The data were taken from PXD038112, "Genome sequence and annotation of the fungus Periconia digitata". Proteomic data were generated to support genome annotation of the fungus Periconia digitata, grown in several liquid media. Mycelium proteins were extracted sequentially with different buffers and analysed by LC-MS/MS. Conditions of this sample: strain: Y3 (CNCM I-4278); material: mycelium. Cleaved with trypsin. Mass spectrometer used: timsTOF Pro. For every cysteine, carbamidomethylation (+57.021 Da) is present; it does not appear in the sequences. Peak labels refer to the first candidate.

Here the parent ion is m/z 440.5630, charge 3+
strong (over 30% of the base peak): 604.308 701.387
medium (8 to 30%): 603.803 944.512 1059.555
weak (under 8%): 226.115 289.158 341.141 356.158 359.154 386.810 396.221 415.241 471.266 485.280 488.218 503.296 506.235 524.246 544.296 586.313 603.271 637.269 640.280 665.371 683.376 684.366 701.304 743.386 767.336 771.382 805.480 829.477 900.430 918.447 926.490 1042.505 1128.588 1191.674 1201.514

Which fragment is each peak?
mz,ion
289.16,y3
503.30,y5
701.39,y7
829.48,y8
415.24,y8^2
944.51,y9
1059.56,y10
603.80,y11^2
918.45,b8
485.28,y5-H2O
586.31,y6-H2O
683.38,y7-H2O
684.37,y7-NH3
926.49,y9-H2O
1042.51,y10-NH3
900.43,b8-H2O
359.15,DDK internal

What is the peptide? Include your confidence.
IFDDKPTTIGGR
Conf.: 0.99
Also possible: nothing close

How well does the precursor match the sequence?
Calculation gives m/z 440.5700, hence an error of -15.8 ppm.

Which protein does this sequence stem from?
Adenylate kinase (ADK1, A0A9W4UA43), residues 326 to 337.

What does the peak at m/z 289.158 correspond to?
mz=289.158; ion=y3; description=the last 3 residues (GGR), charge 1+